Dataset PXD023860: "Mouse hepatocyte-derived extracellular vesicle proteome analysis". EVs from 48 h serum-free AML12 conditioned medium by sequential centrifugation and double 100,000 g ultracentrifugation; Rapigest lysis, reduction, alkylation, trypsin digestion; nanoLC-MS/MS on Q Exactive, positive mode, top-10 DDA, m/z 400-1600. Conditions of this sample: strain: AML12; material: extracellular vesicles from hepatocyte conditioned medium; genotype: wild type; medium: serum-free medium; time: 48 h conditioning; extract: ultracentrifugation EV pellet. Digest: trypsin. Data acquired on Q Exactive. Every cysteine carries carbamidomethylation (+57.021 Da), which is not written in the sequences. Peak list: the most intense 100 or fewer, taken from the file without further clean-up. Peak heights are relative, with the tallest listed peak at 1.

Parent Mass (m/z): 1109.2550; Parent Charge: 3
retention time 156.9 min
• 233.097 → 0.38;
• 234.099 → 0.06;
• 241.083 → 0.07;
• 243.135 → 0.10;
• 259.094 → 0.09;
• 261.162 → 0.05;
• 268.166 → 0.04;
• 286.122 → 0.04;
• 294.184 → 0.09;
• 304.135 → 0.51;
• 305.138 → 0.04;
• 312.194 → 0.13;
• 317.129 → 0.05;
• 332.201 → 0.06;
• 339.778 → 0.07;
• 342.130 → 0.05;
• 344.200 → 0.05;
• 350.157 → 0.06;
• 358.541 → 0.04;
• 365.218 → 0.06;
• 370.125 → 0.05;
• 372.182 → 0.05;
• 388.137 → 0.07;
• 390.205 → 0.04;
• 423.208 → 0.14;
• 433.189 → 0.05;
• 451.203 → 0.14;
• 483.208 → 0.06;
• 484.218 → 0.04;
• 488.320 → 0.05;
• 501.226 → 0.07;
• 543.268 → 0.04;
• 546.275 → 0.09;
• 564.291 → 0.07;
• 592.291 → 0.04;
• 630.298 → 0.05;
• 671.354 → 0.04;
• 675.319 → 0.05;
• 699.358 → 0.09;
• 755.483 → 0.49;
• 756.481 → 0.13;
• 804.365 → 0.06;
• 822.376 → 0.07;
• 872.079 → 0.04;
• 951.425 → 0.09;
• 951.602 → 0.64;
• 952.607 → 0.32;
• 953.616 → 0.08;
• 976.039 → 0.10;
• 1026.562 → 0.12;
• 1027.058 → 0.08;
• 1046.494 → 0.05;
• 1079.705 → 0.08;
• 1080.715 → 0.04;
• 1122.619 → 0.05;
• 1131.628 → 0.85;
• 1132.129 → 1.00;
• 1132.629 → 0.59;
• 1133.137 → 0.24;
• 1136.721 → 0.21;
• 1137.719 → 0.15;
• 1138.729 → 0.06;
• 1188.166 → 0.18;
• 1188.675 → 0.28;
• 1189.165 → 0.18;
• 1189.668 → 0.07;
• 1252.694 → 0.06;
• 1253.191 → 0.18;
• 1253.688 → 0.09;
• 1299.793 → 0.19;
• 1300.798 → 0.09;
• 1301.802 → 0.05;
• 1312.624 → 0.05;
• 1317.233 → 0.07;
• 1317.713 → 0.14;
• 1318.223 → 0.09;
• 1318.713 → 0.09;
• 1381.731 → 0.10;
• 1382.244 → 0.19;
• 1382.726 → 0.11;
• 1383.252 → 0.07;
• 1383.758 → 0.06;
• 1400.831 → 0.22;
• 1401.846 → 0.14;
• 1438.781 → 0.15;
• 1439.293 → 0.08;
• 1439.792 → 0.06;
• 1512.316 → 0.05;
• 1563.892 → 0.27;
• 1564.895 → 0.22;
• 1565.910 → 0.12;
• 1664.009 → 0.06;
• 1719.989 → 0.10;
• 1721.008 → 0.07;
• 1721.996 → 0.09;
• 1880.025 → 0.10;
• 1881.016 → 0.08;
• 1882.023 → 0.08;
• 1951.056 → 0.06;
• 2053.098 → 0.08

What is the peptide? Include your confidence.
  TMAFLEEELPITACGVYTYGKPVPGLVTLR (confidence 0.99)

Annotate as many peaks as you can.
b2+ = 233.097; b2+ M+1 = 234.099; EE-H2O internal = 241.083; LE internal = 243.135; EE internal = 259.094; FL internal = 261.162; PGL internal = 268.166; b3-H2O+ = 286.122; PVP internal = 294.184; b3+ = 304.135; b3+ M+1 = 305.138; PIT internal = 312.194; CGV internal = 317.129; AFL internal = 332.201; MAF internal = 350.157; EEE-H2O internal = 370.125; LEE internal = 372.182; EEE internal = 388.137; FLE internal = 390.205; a4+ = 423.208; b4-H2O+ = 433.189; b4+ = 451.203; y4+ = 488.320; LEEE internal = 501.226; b5-H2O+ = 546.275; b5+ = 564.291; b6-H2O+ = 675.319; y7+ = 755.483; y7+ M+1 = 756.481; b7-H2O+ = 804.365; b7+ = 822.376; b8+ = 951.425; y9+ = 951.602; y9+ M+1 = 952.607; y9+ M+2 = 953.616; y18++ = 976.039; y19++ = 1026.562; y19++ M+1 = 1027.058; b9-H2O+ = 1046.494; y10+ = 1079.705; y10+ M+1 = 1080.715; y21-H2O++ = 1122.619; y21++ = 1131.628; y21++ M+1 = 1132.129; y21++ M+2 = 1132.629; y21++ M+3 = 1133.137; y11+ = 1136.721; y11+ M+1 = 1137.719; y11+ M+2 = 1138.729; y22++ = 1188.166; y22++ M+1 = 1188.675; y23++ = 1252.694; y23++ M+1 = 1253.191; y23++ M+2 = 1253.688; y12+ = 1299.793; y12+ M+1 = 1300.798; y12+ M+2 = 1301.802; y25++ = 1381.731; y25++ M+1 = 1382.244; y13+ = 1400.831; y13+ M+1 = 1401.846; y14+ = 1563.892; y14+ M+1 = 1564.895; y14+ M+2 = 1565.910; y16+ = 1719.989; y17+ = 1880.025; y17+ M+1 = 1881.016; y17+ M+2 = 1882.023; y18+ = 1951.056

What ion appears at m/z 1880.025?
Peak m/z 1880.025 -> y17+: the last 17 residues (CGVYTYGKPVPGLVTLR), charge 1+.